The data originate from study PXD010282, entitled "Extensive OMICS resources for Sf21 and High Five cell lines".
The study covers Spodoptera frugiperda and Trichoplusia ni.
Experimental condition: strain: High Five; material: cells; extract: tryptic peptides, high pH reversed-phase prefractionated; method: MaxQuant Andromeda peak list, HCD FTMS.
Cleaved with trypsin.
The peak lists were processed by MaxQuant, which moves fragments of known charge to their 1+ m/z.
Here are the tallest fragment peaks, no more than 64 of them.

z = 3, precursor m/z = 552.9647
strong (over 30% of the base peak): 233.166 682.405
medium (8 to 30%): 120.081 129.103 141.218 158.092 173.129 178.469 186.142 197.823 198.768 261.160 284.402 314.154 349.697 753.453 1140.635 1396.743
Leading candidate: FINAAGASTAAPGKPQR
ID confidence: 0.60
Observed mass: 1655.872 Da
Explained peaks: 120.081 immonium F, 158.092 y1-NH3, 233.166 a2, 261.160 b2, 682.405 y6, 1140.635 y12, 1396.743 y15